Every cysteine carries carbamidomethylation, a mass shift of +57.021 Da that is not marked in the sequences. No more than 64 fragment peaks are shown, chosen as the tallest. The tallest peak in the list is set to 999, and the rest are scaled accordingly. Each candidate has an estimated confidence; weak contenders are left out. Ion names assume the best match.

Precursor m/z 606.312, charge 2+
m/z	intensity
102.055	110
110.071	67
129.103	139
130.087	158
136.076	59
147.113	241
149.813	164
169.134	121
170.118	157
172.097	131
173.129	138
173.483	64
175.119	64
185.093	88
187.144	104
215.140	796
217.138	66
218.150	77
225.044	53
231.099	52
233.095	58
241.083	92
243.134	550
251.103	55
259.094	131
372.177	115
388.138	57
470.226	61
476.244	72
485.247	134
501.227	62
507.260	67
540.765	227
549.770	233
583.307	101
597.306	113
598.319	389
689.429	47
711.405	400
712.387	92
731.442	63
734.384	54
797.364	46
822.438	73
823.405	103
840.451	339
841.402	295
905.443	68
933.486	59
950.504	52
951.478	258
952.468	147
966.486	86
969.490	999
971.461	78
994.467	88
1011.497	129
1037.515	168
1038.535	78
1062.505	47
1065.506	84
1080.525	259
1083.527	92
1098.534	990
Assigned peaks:
147.113  y1+ +K
711.405  y5+
840.451  y6+ +E
969.490  y7+ +E
485.247  y7++
1098.534  y8+ +E
549.770  y8++
243.134  b2+ +IE
372.177  b3+ +E
501.227  b4+ +E
1065.506  b8+
129.103  y1-H2O+
130.087  y1-NH3+
822.438  y6-H2O+
951.478  y7-H2O+
952.468  y7-NH3+
476.244  y7-H2O++
1080.525  y8-H2O+
540.765  y8-H2O++
215.140  a2+
1037.515  a8+
597.306  precursor-H2O++
102.055  immonium E
110.071  immonium H
Rank 1: IEEEK[+72.0211]HNLK (fair, 70%)
Precursor neutral mass: 1210.609 Da

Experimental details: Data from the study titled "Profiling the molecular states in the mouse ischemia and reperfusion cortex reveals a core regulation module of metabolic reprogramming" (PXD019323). The origin of the sample is Mus musculus. The sample was digested using trypsin. Fragment spectra were generated by HCD and measured on Q Exactive Plus.